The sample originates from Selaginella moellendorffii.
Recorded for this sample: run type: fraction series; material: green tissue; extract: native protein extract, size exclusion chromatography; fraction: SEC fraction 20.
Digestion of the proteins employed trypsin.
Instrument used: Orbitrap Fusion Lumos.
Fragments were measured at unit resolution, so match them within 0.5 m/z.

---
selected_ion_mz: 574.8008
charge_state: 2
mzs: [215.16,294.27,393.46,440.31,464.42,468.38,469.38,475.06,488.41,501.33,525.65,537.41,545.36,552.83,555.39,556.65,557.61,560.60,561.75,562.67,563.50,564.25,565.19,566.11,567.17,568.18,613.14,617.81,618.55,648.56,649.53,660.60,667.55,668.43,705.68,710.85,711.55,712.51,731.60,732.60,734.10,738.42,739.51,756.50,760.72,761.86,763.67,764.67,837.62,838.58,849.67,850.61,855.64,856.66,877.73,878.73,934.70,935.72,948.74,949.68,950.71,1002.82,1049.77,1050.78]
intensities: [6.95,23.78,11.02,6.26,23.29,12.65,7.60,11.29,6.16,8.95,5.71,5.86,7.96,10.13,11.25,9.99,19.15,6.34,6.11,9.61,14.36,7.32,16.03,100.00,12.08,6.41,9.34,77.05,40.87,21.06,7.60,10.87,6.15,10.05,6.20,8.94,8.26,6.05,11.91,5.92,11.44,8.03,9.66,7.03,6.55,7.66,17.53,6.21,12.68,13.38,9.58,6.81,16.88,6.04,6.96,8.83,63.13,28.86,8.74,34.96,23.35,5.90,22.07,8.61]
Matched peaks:
parent-H2O^2+	566.11
y9	934.70
y9 isotope	935.72
y2	294.27
y4	464.42
y10	1049.77
y6	648.56
y7	763.67
b9	855.64
b9-NH3	838.58
b9-H2O	837.62
b6-NH3	555.39
y3	393.46
b7-NH3	668.43
b8-NH3	739.51
b5	501.33
y10 isotope	1050.78
b8-H2O	738.42
y6 isotope	649.53
b8	756.50
y8	877.73
b2	215.16
y5-NH3	560.60
y7 isotope	764.67
b7-H2O	667.55
b9 isotope	856.66
b10	1002.82
y10^2+	525.65
Possible sequences:
- VDGNDALAVFK (99%)
Modifications: none
Elemental formula: C51H81N13O17
Intensity explained: 50%
Bond coverage: 9 of 10
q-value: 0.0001
Order taken from the database: A6-L7